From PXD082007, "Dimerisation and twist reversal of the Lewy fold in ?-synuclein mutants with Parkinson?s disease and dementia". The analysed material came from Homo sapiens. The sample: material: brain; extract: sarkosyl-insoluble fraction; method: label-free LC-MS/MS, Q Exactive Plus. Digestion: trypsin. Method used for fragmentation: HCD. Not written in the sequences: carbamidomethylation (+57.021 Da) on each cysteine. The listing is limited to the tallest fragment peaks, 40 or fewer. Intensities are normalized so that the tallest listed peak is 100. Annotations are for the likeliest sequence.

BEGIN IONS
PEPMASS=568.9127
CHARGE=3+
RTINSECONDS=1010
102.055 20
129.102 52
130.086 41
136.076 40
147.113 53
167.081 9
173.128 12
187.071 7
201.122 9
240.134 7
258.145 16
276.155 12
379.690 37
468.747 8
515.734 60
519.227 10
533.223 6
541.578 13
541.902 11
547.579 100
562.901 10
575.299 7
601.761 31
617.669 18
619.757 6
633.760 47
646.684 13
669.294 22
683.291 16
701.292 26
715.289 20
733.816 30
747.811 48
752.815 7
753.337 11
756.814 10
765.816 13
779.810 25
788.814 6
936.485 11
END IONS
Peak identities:
547.579,prec-CH4SO³⁺
147.113,y1
129.102,y1-H2O
633.760,b10²⁺
130.086,y1-NH3
136.076,imm. Y
379.690,b6²⁺
779.810,b12²⁺
102.055,imm. E
715.289,b11²⁺
258.145,y2-H2O
276.155,y2
533.223,b8²⁺
Possible identities: {"LGRRCDM[Oxidation]CSNYEK": "90%"}
Modifications: oxidation on M7; Monoisotopic mass: 1703.7178 Da; Precursor error: -0.9 ppm; Backbone bonds with an ion: 5 of 12; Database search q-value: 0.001; Organism: Homo sapiens